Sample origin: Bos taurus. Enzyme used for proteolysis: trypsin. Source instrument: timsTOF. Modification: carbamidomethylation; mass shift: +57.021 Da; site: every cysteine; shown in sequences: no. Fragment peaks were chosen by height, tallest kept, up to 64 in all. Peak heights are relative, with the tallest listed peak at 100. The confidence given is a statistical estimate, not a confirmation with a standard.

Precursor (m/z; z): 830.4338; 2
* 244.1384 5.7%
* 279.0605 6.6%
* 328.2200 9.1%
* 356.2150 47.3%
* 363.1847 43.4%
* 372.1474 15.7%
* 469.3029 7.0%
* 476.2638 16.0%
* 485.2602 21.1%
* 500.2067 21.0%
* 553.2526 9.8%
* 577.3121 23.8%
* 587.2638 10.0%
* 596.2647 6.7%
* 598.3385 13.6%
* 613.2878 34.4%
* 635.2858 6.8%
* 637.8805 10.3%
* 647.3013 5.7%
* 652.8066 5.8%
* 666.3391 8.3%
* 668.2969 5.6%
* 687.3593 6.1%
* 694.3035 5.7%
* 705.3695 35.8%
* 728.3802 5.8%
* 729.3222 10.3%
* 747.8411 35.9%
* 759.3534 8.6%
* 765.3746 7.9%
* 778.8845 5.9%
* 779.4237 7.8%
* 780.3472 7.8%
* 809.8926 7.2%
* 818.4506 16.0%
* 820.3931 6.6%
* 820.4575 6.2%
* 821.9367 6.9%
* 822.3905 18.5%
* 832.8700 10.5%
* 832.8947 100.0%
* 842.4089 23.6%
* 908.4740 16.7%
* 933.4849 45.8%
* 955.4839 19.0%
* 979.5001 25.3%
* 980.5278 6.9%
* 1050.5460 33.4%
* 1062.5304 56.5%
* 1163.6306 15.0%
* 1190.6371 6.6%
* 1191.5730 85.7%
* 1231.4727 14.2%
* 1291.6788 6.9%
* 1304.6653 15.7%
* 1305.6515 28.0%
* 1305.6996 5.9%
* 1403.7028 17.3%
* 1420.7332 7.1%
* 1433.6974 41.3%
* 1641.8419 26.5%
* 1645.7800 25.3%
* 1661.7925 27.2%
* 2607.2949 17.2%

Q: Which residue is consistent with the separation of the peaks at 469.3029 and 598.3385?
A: The separation is 129.0356, consistent with glutamate (E) at residue mass 129.0426.

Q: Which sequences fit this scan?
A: ILELEEDIQTISEK - 0.99

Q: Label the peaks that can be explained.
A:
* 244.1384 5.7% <?>
* 279.0605 6.6% <?>
* 328.2200 9.1% <a3>
* 356.2150 47.3% <b3>
* 363.1847 43.4% <y3>
* 372.1474 15.7% <?>
* 469.3029 7.0% <b4>
* 476.2638 16.0% <y4>
* 485.2602 21.1% <internal LELE>
* 500.2067 21.0% <?>
* 553.2526 9.8% <?>
* 577.3121 23.8% <y5>
* 587.2638 10.0% <?>
* 596.2647 6.7% <?>
* 598.3385 13.6% <b5>
* 613.2878 34.4% <?>
* 635.2858 6.8% <?>
* 637.8805 10.3% <?>
* 647.3013 5.7% <?>
* 652.8066 5.8% <?>
* 666.3391 8.3% <?>
* 668.2969 5.6% <?>
* 687.3593 6.1% <y6-H2O>
* 694.3035 5.7% <?>
* 705.3695 35.8% <y6>
* 728.3802 5.8% <?>
* 729.3222 10.3% <?>
* 747.8411 35.9% <?>
* 759.3534 8.6% <?>
* 765.3746 7.9% <y13-NH3(2+)>
* 778.8845 5.9% <?>
* 779.4237 7.8% <?>
* 780.3472 7.8% <?>
* 809.8926 7.2% <?>
* 818.4506 16.0% <y7>
* 820.3931 6.6% <?>
* 820.4575 6.2% <?>
* 821.9367 6.9% <precursor-NH3(2+)>
* 822.3905 18.5% <?>
* 832.8700 10.5% <?>
* 832.8947 100.0% <?>
* 842.4089 23.6% <b7>
* 908.4740 16.7% <?>
* 933.4849 45.8% <y8>
* 955.4839 19.0% <b8>
* 979.5001 25.3% <?>
* 980.5278 6.9% <?>
* 1050.5460 33.4% <?>
* 1062.5304 56.5% <y9>
* 1163.6306 15.0% <?>
* 1190.6371 6.6% <?>
* 1191.5730 85.7% <y10>
* 1231.4727 14.2% <?>
* 1291.6788 6.9% <?>
* 1304.6653 15.7% <y11>
* 1305.6515 28.0% <?>
* 1305.6996 5.9% <?>
* 1403.7028 17.3% <?>
* 1420.7332 7.1% <?>
* 1433.6974 41.3% <y12>
* 1641.8419 26.5% <?>
* 1645.7800 25.3% <?>
* 1661.7925 27.2% <?>
* 2607.2949 17.2% <?>

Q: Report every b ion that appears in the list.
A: b3, b4, b5, b7 and b8.

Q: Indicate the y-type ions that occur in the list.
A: y3, y4, y5, y6, y7, y8, y9, y10, y11 and y12.

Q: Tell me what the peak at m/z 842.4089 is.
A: m/z 842.4089 is identified as b7, representing the first 7 residues (ILELEED), charge 1+.

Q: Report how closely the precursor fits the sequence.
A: Theory gives m/z 830.4380; the error is then -5.1 ppm.